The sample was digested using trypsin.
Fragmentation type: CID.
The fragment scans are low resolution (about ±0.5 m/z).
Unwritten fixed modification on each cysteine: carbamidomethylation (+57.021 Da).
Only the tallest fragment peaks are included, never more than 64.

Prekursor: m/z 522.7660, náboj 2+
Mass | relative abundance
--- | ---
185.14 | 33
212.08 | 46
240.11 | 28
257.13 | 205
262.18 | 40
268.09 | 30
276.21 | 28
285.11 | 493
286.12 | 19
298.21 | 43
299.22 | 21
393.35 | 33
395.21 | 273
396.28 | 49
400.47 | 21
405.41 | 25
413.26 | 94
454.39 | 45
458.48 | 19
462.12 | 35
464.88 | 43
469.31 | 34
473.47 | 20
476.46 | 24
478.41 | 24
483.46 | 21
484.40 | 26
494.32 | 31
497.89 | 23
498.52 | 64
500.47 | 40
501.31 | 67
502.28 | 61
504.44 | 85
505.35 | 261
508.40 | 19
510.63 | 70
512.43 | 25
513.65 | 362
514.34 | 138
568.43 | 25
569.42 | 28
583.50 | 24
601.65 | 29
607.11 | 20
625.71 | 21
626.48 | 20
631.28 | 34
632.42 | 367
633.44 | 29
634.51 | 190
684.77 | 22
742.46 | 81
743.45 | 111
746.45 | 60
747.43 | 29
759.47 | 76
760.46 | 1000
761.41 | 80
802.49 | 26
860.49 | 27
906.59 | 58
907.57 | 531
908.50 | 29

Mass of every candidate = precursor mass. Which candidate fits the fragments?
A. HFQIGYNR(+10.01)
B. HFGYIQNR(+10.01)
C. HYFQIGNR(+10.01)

Best fit: A

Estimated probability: 99%
Fragment ions: y_1 at 185.14; a_2 at 257.13; b_2 at 285.11; y_2 at 299.22; b_3-H2O at 395.21; b_3 at 413.26; y_4-H2O at 501.31; b_4-H2O at 508.40; precursor-H2O++ at 513.65; b_5 at 583.50; y_5 at 632.42; y_5 13C at 633.44; y_6-H2O at 742.46; y_6-NH3 at 743.45; b_6 at 746.45; b_6 13C at 747.43; y_6 at 760.46; y_6 13C at 761.41; b_7 at 860.49; y_7 at 907.57; y_7 13C at 908.50